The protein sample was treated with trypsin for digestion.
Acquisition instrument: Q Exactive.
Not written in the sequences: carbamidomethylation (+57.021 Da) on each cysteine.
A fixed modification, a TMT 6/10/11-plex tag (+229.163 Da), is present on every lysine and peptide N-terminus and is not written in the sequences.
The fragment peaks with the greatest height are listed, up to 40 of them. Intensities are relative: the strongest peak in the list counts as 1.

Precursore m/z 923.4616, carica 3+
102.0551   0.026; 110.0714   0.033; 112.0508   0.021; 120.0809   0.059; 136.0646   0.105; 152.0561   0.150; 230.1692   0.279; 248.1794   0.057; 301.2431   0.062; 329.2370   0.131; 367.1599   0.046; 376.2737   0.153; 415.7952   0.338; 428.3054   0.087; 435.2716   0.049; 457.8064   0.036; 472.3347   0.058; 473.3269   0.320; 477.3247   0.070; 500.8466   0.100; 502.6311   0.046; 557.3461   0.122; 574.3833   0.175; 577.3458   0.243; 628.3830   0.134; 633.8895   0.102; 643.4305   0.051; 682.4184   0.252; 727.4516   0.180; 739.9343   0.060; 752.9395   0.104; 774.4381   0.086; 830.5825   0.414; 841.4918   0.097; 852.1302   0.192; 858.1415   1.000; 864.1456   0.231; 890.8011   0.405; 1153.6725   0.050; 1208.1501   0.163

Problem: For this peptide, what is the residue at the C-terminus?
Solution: Lysine (K)

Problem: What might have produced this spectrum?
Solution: VVEAVNS(+79.97)DS(+79.97)DSEFGIPKK (fairly confident, 95%)

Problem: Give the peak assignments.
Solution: immonium E 102.0551; immonium F 120.0809; tag ion 230.1692; a(1) 301.2431; b(1) 329.2370; y(1) 376.2737; y(3)(2+) 415.7952; b(2) 428.3054; y(4)(2+) 472.3347; y(5)(2+) 500.8466; b(3) 557.3461; y(6)(2+) 574.3833; b(4) 628.3830; y(8)(2+) 682.4184; b(5) 727.4516; y(9)(2+) 739.9343; y(10)-98(2+) 774.4381; y(3) 830.5825; b(6) 841.4918; precursor-98(3+) 890.8011

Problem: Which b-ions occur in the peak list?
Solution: b1, b2, b3, b4, b5 and b6.

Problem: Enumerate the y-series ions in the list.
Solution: y1, y3, y4, y5, y6, y8 and y9.